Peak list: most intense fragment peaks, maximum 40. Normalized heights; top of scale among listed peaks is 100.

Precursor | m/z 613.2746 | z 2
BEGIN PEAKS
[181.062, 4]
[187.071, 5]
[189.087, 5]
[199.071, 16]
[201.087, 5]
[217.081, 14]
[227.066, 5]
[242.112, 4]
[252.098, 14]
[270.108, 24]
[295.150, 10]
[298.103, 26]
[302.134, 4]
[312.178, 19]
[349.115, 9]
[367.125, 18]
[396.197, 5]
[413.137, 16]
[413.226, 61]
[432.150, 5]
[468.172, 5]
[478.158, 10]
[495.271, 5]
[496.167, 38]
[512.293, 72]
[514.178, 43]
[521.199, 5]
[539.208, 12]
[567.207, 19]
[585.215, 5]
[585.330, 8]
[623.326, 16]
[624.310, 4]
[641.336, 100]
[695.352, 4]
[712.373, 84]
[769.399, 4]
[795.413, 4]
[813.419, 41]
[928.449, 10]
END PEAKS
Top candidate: [Gln->pyro-Glu]-QDADTAEVTHR
Chance of being right: 99%
Alternatives: none close
Calculated monoisotopic mass: 1224.5371 Da
Error: -2.0 ppm
Bond coverage: 8 of 10
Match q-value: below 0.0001
Protein: Uncharacterized protein (LMXM_26_2250, E9AYK5)
Protein positions: 393-403
Organism: Leishmania mexicana
Peak annotations:
| m/z | ion |
|---|---|
| 641.336 | y5 |
| 712.373 | y6 |
| 512.293 | y4 |
| 413.226 | y3 |
| 514.178 | b5 |
| 813.419 | y7 |
| 496.167 | b5-H2O |
| 298.103 | b3 |
| 270.108 | a3 |
| 312.178 | y2 |
| 567.207 | b6-H2O |
| 199.071 | a2 |
| 623.326 | y5-H2O |
| 217.081 | internal-DT |
| 295.150 | y2-NH3 |
| 928.449 | y8 |
| 396.197 | y3-NH3 |
| 227.066 | b2 |
| 187.071 | internal-DA |
| 201.087 | internal-AE |
| 189.087 | internal-DT-CO |
| 495.271 | y4-NH3 |
| 585.215 | b6 |
| 302.134 | internal-TAE |
| 795.413 | y7-H2O |
| 624.310 | y5-NH3 |
| 695.352 | y6-NH3 |

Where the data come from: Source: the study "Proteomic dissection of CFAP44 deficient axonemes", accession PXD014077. The sample comes from Leishmania mexicana MHOM/GT/2001/U1103. The study asks how loss of the axonemal protein CFAP44 changes the protein composition of the Leishmania mexicana flagellar axoneme. Flagellar skeletons were purified from CFAP44 knockout promastigotes and the parental Cas9 T7 line and compared by label-free quantitative proteomics. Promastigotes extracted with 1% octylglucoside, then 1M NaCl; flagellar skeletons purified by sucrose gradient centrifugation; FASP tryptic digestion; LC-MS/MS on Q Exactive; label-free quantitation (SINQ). Recorded for this sample: strain: MHOM/GT/2001/U1103 Cas9 T7; material: flagellar skeletons (axonemes) of promastigotes; genotype: parental (Cas9 T7); extract: detergent- and salt-insoluble flagellar skeleton fraction. Proteolytic enzyme: trypsin. The instrument in this experiment was Q Exactive; ions were fragmented by HCD.